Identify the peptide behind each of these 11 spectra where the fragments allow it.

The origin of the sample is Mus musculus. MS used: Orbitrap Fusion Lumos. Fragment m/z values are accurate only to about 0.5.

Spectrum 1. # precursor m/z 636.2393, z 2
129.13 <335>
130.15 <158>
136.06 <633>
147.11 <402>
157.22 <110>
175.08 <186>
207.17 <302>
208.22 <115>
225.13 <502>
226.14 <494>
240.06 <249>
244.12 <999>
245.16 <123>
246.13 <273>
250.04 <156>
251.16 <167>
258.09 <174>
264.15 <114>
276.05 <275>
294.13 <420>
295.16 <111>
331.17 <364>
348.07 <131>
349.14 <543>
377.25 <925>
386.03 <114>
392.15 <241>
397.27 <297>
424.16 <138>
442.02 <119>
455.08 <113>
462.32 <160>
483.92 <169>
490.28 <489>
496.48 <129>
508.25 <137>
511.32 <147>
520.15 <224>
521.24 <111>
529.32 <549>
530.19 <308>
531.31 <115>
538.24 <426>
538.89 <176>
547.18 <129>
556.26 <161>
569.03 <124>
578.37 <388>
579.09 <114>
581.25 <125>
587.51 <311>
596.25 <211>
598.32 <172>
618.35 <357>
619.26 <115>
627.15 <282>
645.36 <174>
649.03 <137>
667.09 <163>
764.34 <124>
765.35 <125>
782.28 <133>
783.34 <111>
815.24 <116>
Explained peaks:
129.13: y1-H2O
147.11: y1
207.17: b2-H2O
225.13: b2
244.12: y2
294.13: b3-H3PO4
331.17: y3
349.14: y6^2
392.15: b3
511.32: y5-H2O
529.32: y5
587.51: precursor-H3PO4^2
598.32: y6-H3PO4
627.15: precursor-H2O^2
765.35: y7-H2O
783.34: y7
Match: HSS(+79.97)PSS(+79.97)PTSPK 75% or HSS(+79.97)PS(+79.97)SPTSPK 15%
The site of the modification is ambiguous.
Measured neutral mass: 1270.464 Da

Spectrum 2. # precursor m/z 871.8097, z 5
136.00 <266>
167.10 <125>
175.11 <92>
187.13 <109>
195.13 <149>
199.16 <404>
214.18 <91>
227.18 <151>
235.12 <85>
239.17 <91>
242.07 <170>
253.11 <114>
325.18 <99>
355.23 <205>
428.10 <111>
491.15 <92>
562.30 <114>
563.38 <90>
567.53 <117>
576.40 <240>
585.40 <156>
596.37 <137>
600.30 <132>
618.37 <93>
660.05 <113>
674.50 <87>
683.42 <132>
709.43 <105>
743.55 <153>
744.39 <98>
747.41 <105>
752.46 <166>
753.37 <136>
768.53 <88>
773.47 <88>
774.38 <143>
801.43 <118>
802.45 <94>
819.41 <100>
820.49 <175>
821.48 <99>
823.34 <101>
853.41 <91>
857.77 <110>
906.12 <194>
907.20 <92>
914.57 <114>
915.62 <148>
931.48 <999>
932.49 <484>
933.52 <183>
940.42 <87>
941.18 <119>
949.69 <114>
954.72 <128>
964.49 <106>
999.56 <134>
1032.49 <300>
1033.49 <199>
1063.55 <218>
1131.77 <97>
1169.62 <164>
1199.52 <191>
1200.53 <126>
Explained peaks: none
Match: no peptide assigned
Measured neutral mass: 4354.012 Da

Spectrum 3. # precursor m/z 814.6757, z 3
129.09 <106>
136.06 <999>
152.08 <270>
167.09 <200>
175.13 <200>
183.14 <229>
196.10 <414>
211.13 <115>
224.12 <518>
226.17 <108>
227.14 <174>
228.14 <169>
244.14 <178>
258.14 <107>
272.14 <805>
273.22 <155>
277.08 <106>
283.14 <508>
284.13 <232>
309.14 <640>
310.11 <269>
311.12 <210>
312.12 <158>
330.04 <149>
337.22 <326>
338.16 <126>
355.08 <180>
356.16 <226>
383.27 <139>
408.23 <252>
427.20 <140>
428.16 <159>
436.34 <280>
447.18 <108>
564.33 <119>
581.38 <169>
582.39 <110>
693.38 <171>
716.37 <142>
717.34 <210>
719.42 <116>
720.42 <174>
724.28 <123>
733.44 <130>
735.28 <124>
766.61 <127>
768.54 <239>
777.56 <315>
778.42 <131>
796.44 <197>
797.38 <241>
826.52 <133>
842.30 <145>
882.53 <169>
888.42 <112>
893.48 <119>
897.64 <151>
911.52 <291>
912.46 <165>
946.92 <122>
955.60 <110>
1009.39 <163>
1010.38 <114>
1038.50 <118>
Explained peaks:
175.13: y1
224.12: b3-H3PO4
272.14: y2
337.22: b4-H3PO4
428.16: y4-H3PO4
436.34: b5-H3PO4
564.33: b6-H3PO4 or y10-H3PO4^2
693.38: b7-H3PO4
777.56: y14-H3PO4^2 or y13^2
826.52: y14^2
888.42: b8
911.52: y8-H3PO4
1009.39: y8
1010.38: y8 iso1
Match: GS(+79.97)PIVQEPEEASEPKEESS(+79.97)PR 60% or GSPIVQEPEEAS(+79.97)EPKEESS(+79.97)PR 25% or GS(+79.97)PIVQEPEEASEPKEES(+79.97)SPR 10%
The site of the modification is ambiguous.
Measured neutral mass: 2441.005 Da

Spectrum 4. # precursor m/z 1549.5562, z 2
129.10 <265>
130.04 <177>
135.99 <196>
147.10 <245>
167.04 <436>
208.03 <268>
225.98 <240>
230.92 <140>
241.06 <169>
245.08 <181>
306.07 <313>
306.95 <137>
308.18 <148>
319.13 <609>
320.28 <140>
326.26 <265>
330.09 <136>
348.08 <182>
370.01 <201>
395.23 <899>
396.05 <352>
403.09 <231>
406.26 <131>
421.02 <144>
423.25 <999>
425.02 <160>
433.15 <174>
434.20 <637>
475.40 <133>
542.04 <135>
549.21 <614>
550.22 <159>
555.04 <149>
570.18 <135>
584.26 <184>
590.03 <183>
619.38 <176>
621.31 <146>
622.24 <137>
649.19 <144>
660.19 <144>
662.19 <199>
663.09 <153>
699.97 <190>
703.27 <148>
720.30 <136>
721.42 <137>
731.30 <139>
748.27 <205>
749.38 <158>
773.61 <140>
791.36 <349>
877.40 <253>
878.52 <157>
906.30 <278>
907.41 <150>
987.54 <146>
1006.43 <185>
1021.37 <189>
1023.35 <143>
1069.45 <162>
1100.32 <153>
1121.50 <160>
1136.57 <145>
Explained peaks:
129.10: y1-H2O
147.10: y1
245.08: y2-NH3
319.13: y3
395.23: a4
423.25: b4
434.20: y4
549.21: y5
550.22: y5 iso1
619.38: b6
662.19: y6
720.30: a7
748.27: b7
791.36: y7
877.40: b8
878.52: b8 iso1
906.30: y8
907.41: y8 iso1
1006.43: b9
1021.37: y9
1121.50: b10
Match: DLGHPVEEEDES(+79.97)GDQEDDDDEIDDGDK as its M+1 isotope 90% or DLGHPVEEEDES(+79.97)GDQ(+0.98)EDDDDEIDDGDK 5%
Either deamidation, or the instrument picked a heavier isotope.
PTMs: phosphorylation on S12
Explained intensity: 48%
Measured neutral mass: 3097.098 Da (M+1 peak)

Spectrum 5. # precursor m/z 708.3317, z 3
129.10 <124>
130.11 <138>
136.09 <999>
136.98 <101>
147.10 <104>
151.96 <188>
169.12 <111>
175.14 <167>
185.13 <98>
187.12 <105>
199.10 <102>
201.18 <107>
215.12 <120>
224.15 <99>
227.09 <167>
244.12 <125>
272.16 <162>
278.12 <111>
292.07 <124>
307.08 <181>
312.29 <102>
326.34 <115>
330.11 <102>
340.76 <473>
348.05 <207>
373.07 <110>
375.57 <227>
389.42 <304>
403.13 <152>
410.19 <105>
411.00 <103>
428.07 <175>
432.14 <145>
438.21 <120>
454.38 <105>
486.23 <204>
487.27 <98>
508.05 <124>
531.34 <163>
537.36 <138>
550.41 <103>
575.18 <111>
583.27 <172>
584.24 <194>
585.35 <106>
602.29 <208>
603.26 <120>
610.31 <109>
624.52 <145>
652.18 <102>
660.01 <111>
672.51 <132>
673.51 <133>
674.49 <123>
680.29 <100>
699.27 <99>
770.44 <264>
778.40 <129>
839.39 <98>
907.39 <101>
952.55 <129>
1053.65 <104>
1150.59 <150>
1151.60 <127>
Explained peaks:
175.14: y1
215.12: y2-NH3
340.76: b6-H3PO4^2
389.42: b7-H3PO4^2
403.13: b3
432.14: y4
438.21: b7^2 or b8-H3PO4^2
486.23: b4-H3PO4
531.34: y5
537.36: b9^2
583.27: b5-H3PO4
584.24: b4
602.29: y6
673.51: y13^2 or y7
680.29: b6-H3PO4
770.44: y8
778.40: b6
952.55: y10-H3PO4
1053.65: y11-H3PO4
Match: MDRT(+79.97)PPPPTLS(+79.97)PAAVTVGR 98%
PTMs: phosphorylation on T4 and phosphorylation on S11
Explained intensity: 35%
Measured neutral mass: 2121.973 Da

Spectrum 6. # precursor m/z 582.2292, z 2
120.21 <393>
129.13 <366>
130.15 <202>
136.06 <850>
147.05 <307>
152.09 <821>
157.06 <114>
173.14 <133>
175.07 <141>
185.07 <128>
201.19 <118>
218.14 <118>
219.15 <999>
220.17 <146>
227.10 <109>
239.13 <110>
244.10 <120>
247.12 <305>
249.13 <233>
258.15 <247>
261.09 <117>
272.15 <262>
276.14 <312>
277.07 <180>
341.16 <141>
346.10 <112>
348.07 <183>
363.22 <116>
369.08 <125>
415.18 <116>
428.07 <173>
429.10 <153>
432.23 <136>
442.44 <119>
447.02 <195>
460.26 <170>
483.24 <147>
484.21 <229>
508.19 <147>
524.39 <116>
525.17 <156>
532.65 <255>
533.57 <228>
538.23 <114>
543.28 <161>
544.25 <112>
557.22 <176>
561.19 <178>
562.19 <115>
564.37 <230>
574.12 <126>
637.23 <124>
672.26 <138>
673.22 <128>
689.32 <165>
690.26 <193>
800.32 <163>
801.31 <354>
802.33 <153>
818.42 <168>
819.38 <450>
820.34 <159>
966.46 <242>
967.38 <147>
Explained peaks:
120.21: Imm-F
129.13: y1-H2O
147.05: y1
219.15: a2
247.12: b2
258.15: y2-H2O
276.14: y2
348.07: a3
363.22: y3
432.23: y4-H3PO4
561.19: y5-H3PO4
690.26: y6-H3PO4
801.31: b6
802.33: b6 iso1
819.38: y7-H3PO4
820.34: y7-H3PO4 iso1
966.46: y8-H3PO4
967.38: y8-H3PO4 iso1
Match: VFEEES(+79.97)SEK 85% or VFEEESS(+79.97)EK 10%
The site of the modification is ambiguous.
PTMs: phosphorylation on S6
Explained intensity: 38%
Measured neutral mass: 1162.444 Da

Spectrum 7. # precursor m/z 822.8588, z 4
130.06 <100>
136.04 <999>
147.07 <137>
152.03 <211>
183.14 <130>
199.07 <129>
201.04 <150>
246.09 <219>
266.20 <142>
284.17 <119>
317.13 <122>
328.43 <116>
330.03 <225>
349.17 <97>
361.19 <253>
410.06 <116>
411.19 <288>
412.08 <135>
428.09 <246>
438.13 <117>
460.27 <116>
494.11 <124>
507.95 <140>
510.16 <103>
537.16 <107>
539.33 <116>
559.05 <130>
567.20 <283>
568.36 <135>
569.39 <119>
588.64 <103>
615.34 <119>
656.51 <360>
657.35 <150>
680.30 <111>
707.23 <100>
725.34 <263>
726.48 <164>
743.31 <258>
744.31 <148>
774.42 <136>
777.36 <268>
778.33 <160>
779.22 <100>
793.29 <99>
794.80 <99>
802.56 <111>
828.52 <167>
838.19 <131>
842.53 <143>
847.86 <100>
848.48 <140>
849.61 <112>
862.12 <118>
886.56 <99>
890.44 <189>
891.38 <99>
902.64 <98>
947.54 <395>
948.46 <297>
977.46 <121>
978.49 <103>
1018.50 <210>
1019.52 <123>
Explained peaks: none
Match: unidentified
Measured neutral mass: 3287.406 Da

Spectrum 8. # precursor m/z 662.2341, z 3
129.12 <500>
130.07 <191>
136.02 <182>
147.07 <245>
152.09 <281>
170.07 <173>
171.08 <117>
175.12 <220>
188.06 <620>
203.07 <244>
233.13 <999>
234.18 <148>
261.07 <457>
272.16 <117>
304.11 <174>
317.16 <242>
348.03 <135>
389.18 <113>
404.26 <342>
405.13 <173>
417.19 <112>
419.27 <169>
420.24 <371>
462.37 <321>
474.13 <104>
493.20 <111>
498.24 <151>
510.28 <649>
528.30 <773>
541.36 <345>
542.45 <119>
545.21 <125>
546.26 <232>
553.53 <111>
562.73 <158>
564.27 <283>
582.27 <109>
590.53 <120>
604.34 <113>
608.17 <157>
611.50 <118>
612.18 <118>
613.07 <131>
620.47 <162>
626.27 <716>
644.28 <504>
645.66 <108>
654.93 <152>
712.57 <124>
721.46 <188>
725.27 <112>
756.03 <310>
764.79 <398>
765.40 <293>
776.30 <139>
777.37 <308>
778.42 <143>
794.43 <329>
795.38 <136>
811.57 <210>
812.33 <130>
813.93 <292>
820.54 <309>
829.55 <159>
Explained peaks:
129.12: y1-H2O
147.07: y1
233.13: a2
261.07: b2
317.16: y3
348.03: b3
404.26: y4
474.13: b8^2
528.30: y10-H3PO4^2 or b13^3
541.36: y5
542.45: y5 iso1
725.27: y7-H3PO4
Match: MESDS(+79.97)DSDKSS(+79.97)DHSGLK 30% or MESDSDS(+79.97)DKSS(+79.97)DHSGLK 20% or MES(+79.97)DSDSDKSS(+79.97)DHSGLK 15% or MESDS(+79.97)DSDKS(+79.97)SDHSGLK 10%
The site of the modification is ambiguous.
Measured neutral mass: 1983.680 Da

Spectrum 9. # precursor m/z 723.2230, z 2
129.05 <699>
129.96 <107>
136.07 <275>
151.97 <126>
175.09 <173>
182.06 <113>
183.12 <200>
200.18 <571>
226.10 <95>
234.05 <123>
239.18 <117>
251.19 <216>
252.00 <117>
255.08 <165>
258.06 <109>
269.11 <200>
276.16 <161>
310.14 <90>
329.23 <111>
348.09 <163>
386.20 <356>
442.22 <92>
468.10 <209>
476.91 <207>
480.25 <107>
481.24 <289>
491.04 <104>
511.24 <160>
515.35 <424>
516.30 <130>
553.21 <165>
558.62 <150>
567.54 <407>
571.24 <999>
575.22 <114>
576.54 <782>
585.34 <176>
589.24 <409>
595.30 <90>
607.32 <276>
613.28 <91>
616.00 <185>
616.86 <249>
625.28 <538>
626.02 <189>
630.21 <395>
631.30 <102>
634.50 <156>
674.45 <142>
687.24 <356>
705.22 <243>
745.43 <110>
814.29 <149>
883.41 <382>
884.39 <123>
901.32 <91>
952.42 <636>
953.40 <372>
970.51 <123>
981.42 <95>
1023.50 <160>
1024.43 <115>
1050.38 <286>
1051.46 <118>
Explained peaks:
175.09: y1
182.06: b2-H2O
183.12: b2-NH3
200.18: b2
255.08: y2-NH3
269.11: b3-H3PO4
329.23: y3
386.20: y4
515.35: y5
516.30: y5 iso1
613.28: y6-NH3
630.21: y6
631.30: y6 iso1
674.45: precursor-H3PO4^2
745.43: y7
814.29: y8-H3PO4
981.42: y9-H3PO4
Match: KAS(+79.97)S(+79.97)S(+79.97)DDEGGPR 99%
PTMs: phosphorylation on S3, phosphorylation on S4 and phosphorylation on S5
Explained intensity: 24%
Measured neutral mass: 1444.431 Da

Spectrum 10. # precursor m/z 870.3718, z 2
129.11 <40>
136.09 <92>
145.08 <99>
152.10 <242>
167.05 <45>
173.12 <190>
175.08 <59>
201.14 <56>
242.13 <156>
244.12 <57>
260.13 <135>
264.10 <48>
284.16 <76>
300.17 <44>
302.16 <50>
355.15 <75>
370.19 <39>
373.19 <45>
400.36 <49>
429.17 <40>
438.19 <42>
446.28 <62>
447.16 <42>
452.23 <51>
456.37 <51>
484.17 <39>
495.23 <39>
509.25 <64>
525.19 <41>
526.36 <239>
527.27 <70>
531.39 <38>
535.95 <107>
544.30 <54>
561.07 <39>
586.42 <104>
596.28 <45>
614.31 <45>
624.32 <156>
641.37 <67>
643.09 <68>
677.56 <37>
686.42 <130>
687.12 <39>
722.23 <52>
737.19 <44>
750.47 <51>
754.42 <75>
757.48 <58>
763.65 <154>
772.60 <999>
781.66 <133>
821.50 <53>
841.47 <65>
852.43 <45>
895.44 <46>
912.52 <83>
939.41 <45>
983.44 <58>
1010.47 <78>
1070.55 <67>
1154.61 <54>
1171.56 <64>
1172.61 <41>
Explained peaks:
145.08: a2
173.12: b2
175.08: y1
242.13: b3-H2O
244.12: y2-H3PO4
260.13: b3
355.15: b4-H2O
373.19: b4
400.36: y3-H3PO4
446.28: a5
456.37: b5-H2O
614.31: b7-H2O
624.32: y5-H3PO4
722.23: y5
772.60: b9-H2O
852.43: y7-H3PO4
939.41: y8-H3PO4
1010.47: y9-H3PO4
Match: TASLTSAASIDGS(+79.97)RS(+79.97)R 85% or TASLTSAAS(+79.97)IDGSRS(+79.97)R 10%
The site of the modification is ambiguous.
PTMs: phosphorylation on S13 and phosphorylation on S15
Explained intensity: 43%
Measured neutral mass: 1738.729 Da

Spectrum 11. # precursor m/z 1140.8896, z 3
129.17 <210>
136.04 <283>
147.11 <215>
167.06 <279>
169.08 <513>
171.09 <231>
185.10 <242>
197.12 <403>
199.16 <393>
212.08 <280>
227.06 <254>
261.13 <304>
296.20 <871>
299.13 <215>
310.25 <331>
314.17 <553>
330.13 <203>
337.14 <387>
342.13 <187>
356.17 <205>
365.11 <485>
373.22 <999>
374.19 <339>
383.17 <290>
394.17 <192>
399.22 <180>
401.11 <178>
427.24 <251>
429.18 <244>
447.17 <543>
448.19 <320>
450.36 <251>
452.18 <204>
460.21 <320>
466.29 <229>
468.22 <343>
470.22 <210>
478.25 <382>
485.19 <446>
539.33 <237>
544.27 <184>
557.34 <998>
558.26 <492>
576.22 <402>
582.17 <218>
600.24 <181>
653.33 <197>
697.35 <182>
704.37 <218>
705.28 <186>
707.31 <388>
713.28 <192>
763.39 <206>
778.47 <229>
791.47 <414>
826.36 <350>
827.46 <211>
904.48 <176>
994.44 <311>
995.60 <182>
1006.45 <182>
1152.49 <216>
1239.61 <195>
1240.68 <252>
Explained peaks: none
Match: not identified
Measured neutral mass: 3419.647 Da